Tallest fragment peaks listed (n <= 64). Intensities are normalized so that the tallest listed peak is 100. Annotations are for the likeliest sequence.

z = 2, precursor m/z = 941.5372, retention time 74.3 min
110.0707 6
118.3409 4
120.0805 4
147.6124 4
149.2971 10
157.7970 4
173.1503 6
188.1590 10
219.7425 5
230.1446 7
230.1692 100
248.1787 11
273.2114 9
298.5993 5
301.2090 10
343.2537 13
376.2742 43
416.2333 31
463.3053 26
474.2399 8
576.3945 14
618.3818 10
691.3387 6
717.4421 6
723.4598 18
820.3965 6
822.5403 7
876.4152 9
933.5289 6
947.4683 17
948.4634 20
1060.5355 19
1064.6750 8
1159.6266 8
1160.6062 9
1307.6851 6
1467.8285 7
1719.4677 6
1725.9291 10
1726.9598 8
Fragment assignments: imm. F at 120.0805, tag ion at 230.1692, a1 at 273.2114, b1 at 301.2090, y1 at 376.2742, b2 at 416.2333, y2 at 463.3053, y3 at 576.3945, b5 at 691.3387, y4 at 723.4598, y5 at 822.5403, b7 at 876.4152, b8 at 947.4683, b8 isotope at 948.4634, b9 at 1060.5355, b10 at 1159.6266
Peptide matches:
#1 (tmt)-ADTSSQGALVFLSK(tmt) 99%
Modified residues: a TMT 6/10/11-plex tag on the N-terminus and a TMT 6/10/11-plex tag on K14
Theoretical neutral mass: 1881.0613 Da
Bonds covered: 10 of 13
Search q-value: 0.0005
Neutral mass: 1881.060 Da

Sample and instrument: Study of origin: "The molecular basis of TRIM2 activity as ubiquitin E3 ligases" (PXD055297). Organisms in this study: Homo sapiens and Mus musculus. Recorded for this sample: method: TMT isobaric labelling, high pH reversed-phase fractionation, nanoLC-MS/MS DDA; fraction: fraction 3. The proteins underwent trypsin digestion. The fragmentation method was HCD.